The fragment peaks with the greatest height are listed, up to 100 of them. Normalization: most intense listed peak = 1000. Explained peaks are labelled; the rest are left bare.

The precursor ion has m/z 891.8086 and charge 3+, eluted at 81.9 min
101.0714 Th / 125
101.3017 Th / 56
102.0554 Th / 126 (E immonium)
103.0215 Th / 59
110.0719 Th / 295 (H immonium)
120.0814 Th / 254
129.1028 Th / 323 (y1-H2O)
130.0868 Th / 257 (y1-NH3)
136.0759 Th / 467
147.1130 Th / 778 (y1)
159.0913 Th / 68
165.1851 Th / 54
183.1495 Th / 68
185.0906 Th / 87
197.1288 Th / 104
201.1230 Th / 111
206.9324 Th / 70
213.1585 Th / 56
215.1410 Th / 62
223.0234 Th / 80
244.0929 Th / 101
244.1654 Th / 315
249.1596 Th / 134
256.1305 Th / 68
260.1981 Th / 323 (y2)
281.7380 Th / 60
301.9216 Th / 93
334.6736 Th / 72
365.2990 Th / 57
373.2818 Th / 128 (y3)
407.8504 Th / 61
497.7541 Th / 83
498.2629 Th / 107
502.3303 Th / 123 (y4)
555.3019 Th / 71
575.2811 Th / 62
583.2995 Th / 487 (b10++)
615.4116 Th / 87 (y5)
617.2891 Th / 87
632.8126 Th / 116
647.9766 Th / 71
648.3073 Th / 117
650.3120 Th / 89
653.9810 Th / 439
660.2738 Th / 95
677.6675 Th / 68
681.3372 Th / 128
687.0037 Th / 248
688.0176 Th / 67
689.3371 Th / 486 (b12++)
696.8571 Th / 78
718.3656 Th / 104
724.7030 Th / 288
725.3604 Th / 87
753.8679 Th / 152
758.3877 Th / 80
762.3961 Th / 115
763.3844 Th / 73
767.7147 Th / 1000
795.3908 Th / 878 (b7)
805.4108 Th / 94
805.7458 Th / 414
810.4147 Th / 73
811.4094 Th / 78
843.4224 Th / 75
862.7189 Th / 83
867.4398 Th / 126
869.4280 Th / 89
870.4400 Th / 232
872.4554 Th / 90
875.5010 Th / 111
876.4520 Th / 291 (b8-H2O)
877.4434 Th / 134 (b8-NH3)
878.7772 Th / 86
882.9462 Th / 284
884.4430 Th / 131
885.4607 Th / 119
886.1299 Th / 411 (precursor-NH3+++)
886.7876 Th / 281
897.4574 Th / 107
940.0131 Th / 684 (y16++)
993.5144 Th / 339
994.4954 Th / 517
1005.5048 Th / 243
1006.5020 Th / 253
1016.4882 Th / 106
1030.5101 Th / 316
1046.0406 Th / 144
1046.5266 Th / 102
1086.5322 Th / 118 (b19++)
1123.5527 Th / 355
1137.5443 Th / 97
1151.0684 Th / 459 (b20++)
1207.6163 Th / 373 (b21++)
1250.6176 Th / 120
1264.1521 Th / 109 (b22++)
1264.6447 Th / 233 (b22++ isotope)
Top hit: VHAIRCDVRDPDMVHNTVLELIK 0.90
PTMs: none
Chemical formula: C115H193N35O34S2
Neutral mass: 2672.404 Da
Residues the ladder does not order: V1-D7, V8-D10, P11-D12, M13-V18

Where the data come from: Sample origin: Mus musculus. Enzymatic digestion was performed using trypsin. Instrument: Q Exactive HF; fragmentation: HCD.